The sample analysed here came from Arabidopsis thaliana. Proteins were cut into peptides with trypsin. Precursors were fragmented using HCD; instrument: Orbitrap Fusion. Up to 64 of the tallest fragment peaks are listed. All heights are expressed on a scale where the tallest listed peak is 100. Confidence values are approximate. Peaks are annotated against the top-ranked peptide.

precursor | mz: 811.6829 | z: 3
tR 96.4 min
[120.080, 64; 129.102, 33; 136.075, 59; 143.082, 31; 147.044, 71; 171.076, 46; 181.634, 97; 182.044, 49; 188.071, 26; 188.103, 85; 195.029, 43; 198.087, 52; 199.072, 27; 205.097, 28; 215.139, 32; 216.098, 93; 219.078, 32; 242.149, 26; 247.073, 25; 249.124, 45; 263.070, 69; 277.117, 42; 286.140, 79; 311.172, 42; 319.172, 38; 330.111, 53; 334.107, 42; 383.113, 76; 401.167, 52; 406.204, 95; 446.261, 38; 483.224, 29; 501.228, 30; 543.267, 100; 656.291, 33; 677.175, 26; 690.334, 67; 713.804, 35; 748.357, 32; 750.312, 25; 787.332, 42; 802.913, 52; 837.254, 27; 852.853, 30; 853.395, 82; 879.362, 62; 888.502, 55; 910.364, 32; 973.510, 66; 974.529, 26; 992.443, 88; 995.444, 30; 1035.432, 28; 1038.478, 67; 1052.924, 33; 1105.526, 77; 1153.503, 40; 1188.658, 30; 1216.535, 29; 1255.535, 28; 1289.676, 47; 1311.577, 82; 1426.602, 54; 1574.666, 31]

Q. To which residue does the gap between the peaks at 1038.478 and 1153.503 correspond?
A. The spacing comes out at 115.025. That corresponds to aspartate (D), residue mass 115.027.

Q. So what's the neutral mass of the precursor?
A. The calculation (m/z − 1.00728) × 3 returns 2432.027 Da.

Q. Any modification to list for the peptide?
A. The answer is no.

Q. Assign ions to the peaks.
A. 319.172 (y3); 406.204 (y4); 543.267 (y5); 690.334 (y6); 853.395 (y7); 1038.478 (y9); 1153.503 (y10); 1311.577 (y12); 656.291 (y12++); 1426.602 (y13); 713.804 (y13++); 787.332 (y14++); 852.853 (y15++); 910.364 (y16++); 1052.924 (y19++); 216.098 (b2); 501.228 (b5); 198.087 (b2-H2O); 199.072 (b2-NH3); 311.172 (b3-H2O); 483.224 (b5-H2O); 188.103 (a2); 215.139 (internal TL); 219.078 (internal DM-CO); 247.073 (internal DM); 286.140 (internal LDG); 401.167 (internal DGLD); 120.080 (imm. F); 136.075 (imm. Y)

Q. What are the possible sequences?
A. NTLDGLDMFDGTDGQYFHSGSR
Probability: 0.99

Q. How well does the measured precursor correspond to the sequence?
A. The m/z should be 811.6852 in theory, so the error is -2.9 ppm.

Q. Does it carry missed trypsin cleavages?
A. The peptide contains none.